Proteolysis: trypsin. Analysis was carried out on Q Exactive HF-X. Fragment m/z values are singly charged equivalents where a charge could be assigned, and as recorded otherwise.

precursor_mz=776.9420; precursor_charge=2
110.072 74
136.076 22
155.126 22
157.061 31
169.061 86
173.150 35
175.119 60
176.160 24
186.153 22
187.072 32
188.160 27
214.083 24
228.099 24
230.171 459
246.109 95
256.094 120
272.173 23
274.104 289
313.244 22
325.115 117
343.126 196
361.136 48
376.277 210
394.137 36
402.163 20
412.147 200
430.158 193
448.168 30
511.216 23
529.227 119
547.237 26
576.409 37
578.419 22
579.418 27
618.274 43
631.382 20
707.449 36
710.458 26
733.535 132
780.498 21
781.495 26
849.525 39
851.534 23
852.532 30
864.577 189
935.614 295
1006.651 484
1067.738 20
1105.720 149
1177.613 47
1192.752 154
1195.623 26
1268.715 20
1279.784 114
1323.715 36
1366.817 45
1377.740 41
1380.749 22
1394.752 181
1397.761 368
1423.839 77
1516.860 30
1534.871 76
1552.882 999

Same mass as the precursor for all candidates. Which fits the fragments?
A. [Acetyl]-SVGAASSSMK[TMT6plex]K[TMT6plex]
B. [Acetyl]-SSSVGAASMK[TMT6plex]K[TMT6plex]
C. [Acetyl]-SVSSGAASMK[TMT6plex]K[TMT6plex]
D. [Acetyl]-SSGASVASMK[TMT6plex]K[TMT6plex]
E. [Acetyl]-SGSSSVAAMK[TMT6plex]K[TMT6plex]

Option: E; peptide: [Acetyl]-SGSSSVAAMK[TMT6plex]K[TMT6plex]. Matching b and y ions: 5 for A, 5 for B, 5 for C, 7 for D and 17 for E.

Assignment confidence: firm
Peak assignments:
1552.882 precursor
1006.651 y5
230.171 intact tag
935.614 y4
274.104 b3
376.277 y1
343.126 b4-H2O
430.158 b5-H2O
864.577 y3
1192.752 y7
1105.720 y6
733.535 y2
256.094 b3-H2O
529.227 b6-H2O
1279.784 y8
246.109 a3
169.061 b2-H2O
1423.839 y10
361.136 b4
1177.613 b10
1366.817 y9
618.274 b7
187.072 b2
448.168 b5
547.237 b6
631.382 internal-AAMK[TMT6plex]